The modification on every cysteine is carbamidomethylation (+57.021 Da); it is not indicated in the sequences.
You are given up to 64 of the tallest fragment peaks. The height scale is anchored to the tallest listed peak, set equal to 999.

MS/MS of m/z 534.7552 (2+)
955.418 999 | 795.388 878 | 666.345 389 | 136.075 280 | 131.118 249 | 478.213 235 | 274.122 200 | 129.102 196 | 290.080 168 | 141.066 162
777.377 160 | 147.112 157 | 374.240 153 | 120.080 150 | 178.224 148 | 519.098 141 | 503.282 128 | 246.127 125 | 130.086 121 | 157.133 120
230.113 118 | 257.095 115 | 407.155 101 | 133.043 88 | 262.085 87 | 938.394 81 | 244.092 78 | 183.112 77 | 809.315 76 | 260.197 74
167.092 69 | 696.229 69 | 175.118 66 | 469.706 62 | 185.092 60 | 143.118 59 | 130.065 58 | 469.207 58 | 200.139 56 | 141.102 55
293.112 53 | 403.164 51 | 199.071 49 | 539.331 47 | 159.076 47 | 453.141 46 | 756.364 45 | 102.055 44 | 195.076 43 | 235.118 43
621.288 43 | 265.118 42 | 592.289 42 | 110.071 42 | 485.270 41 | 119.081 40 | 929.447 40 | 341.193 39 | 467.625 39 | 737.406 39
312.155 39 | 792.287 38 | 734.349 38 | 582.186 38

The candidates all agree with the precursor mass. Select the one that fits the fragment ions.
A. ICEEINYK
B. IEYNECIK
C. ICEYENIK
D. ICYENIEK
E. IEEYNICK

Candidate C.

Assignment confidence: 0.99
Peaks accounted for: E immonium = 102.055; y(1)-H2O = 129.102; y(1)-NH3 = 130.086; C(cam) immonium = 133.043; Y immonium = 136.075; y(1) = 147.112; internal EN = 244.092; a(2) = 246.127; y(2) = 260.197; internal CE-CO = 262.085; internal EY-CO = 265.118; b(2) = 274.122; internal CE = 290.080; internal EY = 293.112; y(3) = 374.240; b(3) = 403.164; internal YEN = 407.155; internal CEY = 453.141; y(7)-H2O^2 = 469.207; y(7)-H2O^2 13C = 469.706; y(7)^2 = 478.213; y(4)-H2O = 485.270; y(4) = 503.282; internal CEYE = 582.186; y(5) = 666.345; y(6)-H2O = 777.377; b(6)-NH3 = 792.287; y(6) = 795.388; b(6) = 809.315; y(7)-NH3 = 938.394; y(7) = 955.418